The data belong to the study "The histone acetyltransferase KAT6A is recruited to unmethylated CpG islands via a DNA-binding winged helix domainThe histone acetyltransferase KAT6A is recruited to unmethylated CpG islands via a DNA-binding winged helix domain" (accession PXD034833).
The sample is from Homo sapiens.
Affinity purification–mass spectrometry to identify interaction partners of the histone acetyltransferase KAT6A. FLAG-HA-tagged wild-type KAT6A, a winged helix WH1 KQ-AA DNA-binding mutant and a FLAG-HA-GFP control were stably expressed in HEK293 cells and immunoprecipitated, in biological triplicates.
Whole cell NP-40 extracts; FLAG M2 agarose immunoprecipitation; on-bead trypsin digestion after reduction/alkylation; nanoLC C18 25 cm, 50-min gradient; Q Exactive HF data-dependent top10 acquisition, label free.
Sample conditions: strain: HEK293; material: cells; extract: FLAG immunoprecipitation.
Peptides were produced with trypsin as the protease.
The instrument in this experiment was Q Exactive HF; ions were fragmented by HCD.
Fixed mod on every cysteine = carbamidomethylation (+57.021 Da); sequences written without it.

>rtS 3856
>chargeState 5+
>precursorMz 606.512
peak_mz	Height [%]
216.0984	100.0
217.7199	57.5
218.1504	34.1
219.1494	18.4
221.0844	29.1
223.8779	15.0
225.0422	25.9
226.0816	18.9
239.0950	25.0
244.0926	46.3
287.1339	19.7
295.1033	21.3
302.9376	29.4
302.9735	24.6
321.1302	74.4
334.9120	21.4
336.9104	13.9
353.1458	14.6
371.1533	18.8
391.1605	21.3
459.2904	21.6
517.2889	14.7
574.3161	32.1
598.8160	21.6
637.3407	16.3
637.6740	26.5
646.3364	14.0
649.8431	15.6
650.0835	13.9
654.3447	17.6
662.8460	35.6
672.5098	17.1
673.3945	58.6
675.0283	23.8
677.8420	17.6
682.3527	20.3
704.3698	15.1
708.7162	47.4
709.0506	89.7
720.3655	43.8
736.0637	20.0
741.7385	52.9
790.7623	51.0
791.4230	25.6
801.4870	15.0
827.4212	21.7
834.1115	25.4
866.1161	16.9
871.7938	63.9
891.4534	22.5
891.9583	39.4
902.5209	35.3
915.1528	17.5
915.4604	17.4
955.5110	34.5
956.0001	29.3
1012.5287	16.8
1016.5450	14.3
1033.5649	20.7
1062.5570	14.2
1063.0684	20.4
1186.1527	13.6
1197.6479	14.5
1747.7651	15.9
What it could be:
1) TNAENEFVTIKKDVDGAYMTKVDLQAK [secure]
PTMs: none; Molecular formula: C132H214N34O45S; Share of listed intensity explained: 59%; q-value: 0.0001; Source protein: Keratin, type II cytoskeletal 1 (KRT1, P04264); Observed mass: 3027.524 Da; Residues whose order the peaks leave open: T1-N2, N5-E6, D13-V14, G16-A17, L24-Q25, A26-K27
Interpreted peaks: 216.0984: b2+ | 709.0506: y19+++ iso1 | 871.7938: y23+++ | 673.3945: y6+ | 741.7385: y20+++ | 790.7623: y21+++ | 708.7162: y19+++ | 244.0926: EN internal | 720.3655: y13++ | 891.9583: y16++ iso1 | 662.8460: y12++ | 902.5209: y8+ | 955.5110: y17++ | 218.1504: y2+ | 574.3161: y5+ | 637.6740: y17+++ iso1 | 675.0283: y18+++ | 891.4534: y16++ | 827.4212: y15++ | 598.8160: y10++ | 459.2904: y4+ | 391.1605: NEF internal | 1033.5649: y9+ | 287.1339: b3+ | 226.0816: EN-H2O internal | 654.3447: y12-NH3++ | 637.3407: y17+++ | 801.4870: y7+ | 517.2889: y9++ | 1016.5450: y9-NH3+ | 1062.5570: y19++